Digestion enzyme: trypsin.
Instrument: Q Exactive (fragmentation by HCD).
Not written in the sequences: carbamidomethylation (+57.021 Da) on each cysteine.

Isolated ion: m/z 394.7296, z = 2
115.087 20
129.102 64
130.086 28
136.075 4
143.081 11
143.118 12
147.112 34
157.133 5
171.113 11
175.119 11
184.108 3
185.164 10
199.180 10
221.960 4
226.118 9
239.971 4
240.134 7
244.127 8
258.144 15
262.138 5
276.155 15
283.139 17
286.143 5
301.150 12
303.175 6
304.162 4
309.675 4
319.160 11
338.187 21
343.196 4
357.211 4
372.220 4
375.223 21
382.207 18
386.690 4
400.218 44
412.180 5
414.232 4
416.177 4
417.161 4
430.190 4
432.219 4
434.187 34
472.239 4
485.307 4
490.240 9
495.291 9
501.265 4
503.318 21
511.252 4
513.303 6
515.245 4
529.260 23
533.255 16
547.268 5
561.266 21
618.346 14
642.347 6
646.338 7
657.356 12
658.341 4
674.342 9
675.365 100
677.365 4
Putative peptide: LGDKVEK
Certainty: 0.99
Chemical formula: C34H61N9O12; Theoretical neutral mass: 787.4440 Da; Intensity explained: 60%; Precursor neutral mass: 787.445 Da; Cleavage: one end was not made by the enzyme
Assigned peaks: 129.102 -> y1-H2O | 130.086 -> y1-NH3 | 143.118 -> a2 | 147.112 -> y1 | 171.113 -> b2 | 244.127 -> internal DK | 258.144 -> a3 | 276.155 -> y2 | 286.143 -> b3 | 301.150 -> internal GDK | 309.675 -> y5 2+ | 338.187 -> y6 2+ | 343.196 -> internal DKV | 357.211 -> y3-H2O | 375.223 -> y3 | 400.218 -> internal GDKV | 414.232 -> b4 | 472.239 -> internal DKVE | 485.307 -> y4-H2O | 495.291 -> b5-H2O | 503.318 -> y4 | 513.303 -> b5 | 618.346 -> y5 | 642.347 -> b6 | 657.356 -> y6-H2O | 658.341 -> y6-NH3 | 675.365 -> y6